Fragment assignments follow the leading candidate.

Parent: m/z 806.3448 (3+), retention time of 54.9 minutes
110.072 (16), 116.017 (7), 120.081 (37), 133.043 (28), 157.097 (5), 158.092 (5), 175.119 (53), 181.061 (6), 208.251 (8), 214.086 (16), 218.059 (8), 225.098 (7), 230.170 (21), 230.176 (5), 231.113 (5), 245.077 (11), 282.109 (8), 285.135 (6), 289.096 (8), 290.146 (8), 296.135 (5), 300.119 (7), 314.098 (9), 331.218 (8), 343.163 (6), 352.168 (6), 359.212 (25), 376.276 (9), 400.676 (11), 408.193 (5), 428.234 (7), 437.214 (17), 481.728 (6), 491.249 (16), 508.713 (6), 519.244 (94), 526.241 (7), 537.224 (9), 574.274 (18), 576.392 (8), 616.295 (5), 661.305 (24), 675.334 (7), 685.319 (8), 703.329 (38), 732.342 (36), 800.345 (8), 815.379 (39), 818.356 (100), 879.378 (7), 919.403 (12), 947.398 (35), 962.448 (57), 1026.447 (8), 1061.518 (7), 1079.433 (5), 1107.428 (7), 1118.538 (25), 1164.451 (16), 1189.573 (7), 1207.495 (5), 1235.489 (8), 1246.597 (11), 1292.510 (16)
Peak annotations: 110.072 H immonium | 120.081 F immonium | 133.043 C(cam) immonium | 157.097 int. GV | 158.092 y1-17 | 175.119 y1 | 218.059 int. C(+57.02)G | 225.098 int. SH | 230.170 tag ion | 245.077 int. DE | 282.109 int. PSD-18 | 285.135 int. HF | 289.096 int. C(+57.02)GA | 290.146 y2 | 296.135 int. ASH | 300.119 int. PSD | 331.218 a1 | 359.212 b1 | 437.214 y3 | 491.249 a2 | 519.244 b2 | 574.274 y4 | 616.295 b3 | 661.305 y5 | 675.334 a4 | 685.319 b4-18 | 703.329 b4 | 732.342 y6 | 800.345 y14(2+) | 815.379 y7-64 | 818.356 b5 | 879.378 y7 | 919.403 a6 | 947.398 b6 | 962.448 y8-64 | 1026.447 y8 | 1061.518 y9-64 | 1079.433 a7 | 1107.428 b7 | 1118.538 y10-64 | 1164.451 b8 | 1189.573 y11-64 | 1207.495 a9 | 1235.489 b9 | 1246.597 y12-64 | 1292.510 b10
Peptide: (+229.16)-EC(+57.02)PSDEC(+57.02)GAGVFM(+15.99)ASHFDR
Reliability: near certain
PTMs: a TMT 6/10/11-plex tag on the N-terminus, carbamidomethylation on C2, carbamidomethylation on C7 and oxidation on M13
Formula: C97[13C]4H150N27[15N]O35S3
Theoretical neutral mass: 2416.0085 Da
Precursor mass error: +1.7 ppm
Explained intensity: 87%
Backbone bonds with an ion: 18 of 18
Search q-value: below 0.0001
Source protein: Ubiquitin-ribosomal protein eS31 fusion protein (RPS27A, P62979)
Species: Homo sapiens
Residues the ladder does not order: none

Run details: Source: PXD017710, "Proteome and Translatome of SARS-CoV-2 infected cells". The sample analysed here came from Homo sapiens. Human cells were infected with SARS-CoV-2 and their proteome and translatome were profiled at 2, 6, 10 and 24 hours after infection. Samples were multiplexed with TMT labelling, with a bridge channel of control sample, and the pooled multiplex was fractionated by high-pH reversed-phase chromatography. Sample conditions: run type: fraction series; material: cells; fraction: 2. Proteins were cut into peptides with trypsin. Peptides were fragmented with HCD and the spectra were recorded on Q Exactive HF.